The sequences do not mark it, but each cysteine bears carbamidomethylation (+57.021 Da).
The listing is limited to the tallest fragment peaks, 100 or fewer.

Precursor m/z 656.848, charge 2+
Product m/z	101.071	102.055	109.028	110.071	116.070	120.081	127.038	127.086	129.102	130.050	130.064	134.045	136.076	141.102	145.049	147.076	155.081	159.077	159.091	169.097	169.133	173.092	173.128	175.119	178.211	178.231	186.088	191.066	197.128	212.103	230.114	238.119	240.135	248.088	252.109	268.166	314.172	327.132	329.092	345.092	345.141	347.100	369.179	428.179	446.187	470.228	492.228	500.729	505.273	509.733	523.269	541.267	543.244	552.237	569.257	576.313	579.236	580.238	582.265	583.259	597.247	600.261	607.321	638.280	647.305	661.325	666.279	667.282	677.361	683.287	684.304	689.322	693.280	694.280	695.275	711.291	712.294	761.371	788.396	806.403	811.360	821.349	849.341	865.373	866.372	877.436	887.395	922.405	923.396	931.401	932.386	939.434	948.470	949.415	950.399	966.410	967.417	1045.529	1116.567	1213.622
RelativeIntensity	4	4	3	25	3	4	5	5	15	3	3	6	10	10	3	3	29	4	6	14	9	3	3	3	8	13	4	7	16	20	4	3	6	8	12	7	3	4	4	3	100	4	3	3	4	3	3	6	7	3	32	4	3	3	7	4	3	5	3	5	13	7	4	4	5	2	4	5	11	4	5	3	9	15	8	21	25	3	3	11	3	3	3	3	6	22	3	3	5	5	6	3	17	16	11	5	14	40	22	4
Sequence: VPAPAAETAASTAR
Est. probability: 0.99
Also possible: none close
Modifications: none
Formula: C55H93N17O20
Calculated monoisotopic mass: 1311.6783 Da
Bonds covered: 10 of 13
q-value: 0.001
Peak identities:
ion	m/z
E immonium	102.055
a(2)	169.133
y(1)	175.119
b(2)	197.128
internal-AAS-H2O	212.103
internal-AAS	230.114
internal-APA	240.135
b(3)	268.166
internal-PAAE	369.179
internal-PAAET	470.228
y(5)	505.273
y(11)++	523.269
y(6)	576.313
y(13)++	607.321
y(7)	677.361
y(8)-H2O	788.396
y(8)	806.403
y(9)	877.436
y(10)	948.470
y(11)	1045.529
y(12)	1116.567
y(13)	1213.622

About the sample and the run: Species in the dataset: Hordeum vulgare subsp. vulgare and Komagataella phaffii. Barley, malt, wort and beer extracts buffer-exchanged (10 kDa), incubated with r-HvEPB or water (42 °C, 24 h), heat-inactivated; <10 kDa peptidome permeate collected, dried; LC-MS/MS on Orbitrap Fusion Lumos. The peptides were not produced by a protease digestion step. Data were collected with HCD fragmentation on Orbitrap Fusion Lumos.